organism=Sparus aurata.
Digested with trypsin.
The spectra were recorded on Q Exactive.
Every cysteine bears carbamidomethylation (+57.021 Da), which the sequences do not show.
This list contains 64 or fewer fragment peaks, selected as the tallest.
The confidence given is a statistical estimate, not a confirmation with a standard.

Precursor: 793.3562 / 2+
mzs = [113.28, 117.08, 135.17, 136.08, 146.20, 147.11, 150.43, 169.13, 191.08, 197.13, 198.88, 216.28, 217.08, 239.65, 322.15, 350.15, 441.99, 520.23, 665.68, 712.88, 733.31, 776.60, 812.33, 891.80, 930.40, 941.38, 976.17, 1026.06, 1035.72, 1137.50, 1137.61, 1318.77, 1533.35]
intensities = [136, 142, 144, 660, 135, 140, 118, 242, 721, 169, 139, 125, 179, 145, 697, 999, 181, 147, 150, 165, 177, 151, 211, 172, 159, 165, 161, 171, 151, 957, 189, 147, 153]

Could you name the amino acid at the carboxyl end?
The residue is lysine (K).

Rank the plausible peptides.
YWVPVEYEDEEK
Estimated confidence: 99%

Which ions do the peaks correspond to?
147.11 y_1 +K, 520.23 y_4 +DEE, 812.33 y_6 +YE, 941.38 y_7 +E, 1137.50 y_9 +PV, 350.15 b_2 +YW, 322.15 a_2, 169.13 VP-CO internal, 197.13 VP internal, 733.31 PVEYED internal, 136.08 imm(Y)

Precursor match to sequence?
The calculated m/z equals 793.3565; accordingly, the error equals -0.4 ppm.

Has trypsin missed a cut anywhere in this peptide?
None.